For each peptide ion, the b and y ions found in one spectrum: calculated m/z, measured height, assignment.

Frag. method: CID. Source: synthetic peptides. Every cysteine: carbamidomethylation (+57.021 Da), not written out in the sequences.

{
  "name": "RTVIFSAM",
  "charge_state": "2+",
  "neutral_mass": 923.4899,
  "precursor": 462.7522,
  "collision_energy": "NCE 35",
  "peaks": [[150.058, 28.1, "y1"], [221.095, 12.5, "y2"], [308.127, 12.5, "y3"], [352.708, 3.1, "b6++"], [357.224, 4.7, "b3"], [388.227, 23.4, "b7++"], [455.196, 18.8, "y4"], [470.309, 18.8, "b4"], [568.280, 6.2, "y5"], [617.377, 21.9, "b5"], [704.409, 20.3, "b6"], [775.446, 100.0, "b7"]]
}

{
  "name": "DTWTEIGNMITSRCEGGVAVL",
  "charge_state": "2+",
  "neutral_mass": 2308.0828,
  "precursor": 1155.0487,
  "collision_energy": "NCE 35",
  "peaks": [[515.319, 2.0, "y6"], [631.332, 2.0, "y12++"], [633.251, 2.0, "b5"], [644.361, 1.0, "y7"], [746.336, 5.0, "b6"], [803.357, 2.0, "b7"], [804.392, 3.0, "y8"], [838.927, 2.0, "y16++"], [897.893, 3.0, "b15++"], [903.448, 4.0, "y17++"], [917.400, 3.0, "b8"], [926.404, 3.0, "b16++"], [953.972, 3.0, "y18++"], [954.914, 11.0, "b17++"], [960.493, 8.0, "y9"], [1004.449, 44.0, "b18++"], [1039.967, 61.0, "b19++"], [1047.011, 3.0, "y19++"], [1047.525, 10.0, "y10"], [1048.440, 10.0, "b9"], [1089.501, 100.0, "b20++"], [1097.535, 83.0, "y20++"], [1148.573, 2.0, "y11"], [1161.525, 2.0, "b10"], [1261.657, 6.0, "y12"], [1262.572, 8.0, "b11"], [1349.604, 2.0, "b12"], [1392.697, 4.0, "y13"], [1505.705, 8.0, "b13"], [1506.740, 6.0, "y14"], [1563.762, 10.0, "y15"], [1665.736, 3.0, "b14"], [1676.846, 3.0, "y16"], [1794.779, 8.0, "b15"], [1805.888, 1.0, "y17"], [1851.800, 3.0, "b16"], [1908.822, 2.0, "b17"]]
}

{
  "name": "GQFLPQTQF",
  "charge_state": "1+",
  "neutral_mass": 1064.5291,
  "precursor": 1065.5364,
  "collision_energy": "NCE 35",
  "peaks": [[395.193, 3.0, "y3"], [446.240, 1.0, "b4"], [620.304, 100.0, "y5"], [671.351, 4.0, "b6"], [733.388, 12.0, "y6"], [772.399, 8.0, "b7"], [880.456, 4.0, "y7"], [900.457, 21.0, "b8"]]
}

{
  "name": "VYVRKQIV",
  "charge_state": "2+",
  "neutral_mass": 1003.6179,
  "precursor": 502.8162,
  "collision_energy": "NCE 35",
  "peaks": [[231.170, 8.0, "y2"], [244.166, 4.0, "y4++"], [263.139, 28.0, "b2"], [323.705, 4.0, "b5++"], [359.229, 4.0, "y3"], [362.207, 2.0, "b3"], [371.750, 24.0, "y6++"], [387.735, 24.0, "b6++"], [444.277, 96.0, "b7++"], [453.282, 100.0, "y7++"], [487.324, 24.0, "y4"], [518.309, 8.0, "b4"], [643.425, 76.0, "y5"], [646.404, 34.0, "b5"], [742.493, 50.0, "y6"], [774.462, 32.0, "b6"], [887.546, 4.0, "b7"], [905.557, 6.0, "y7"]]
}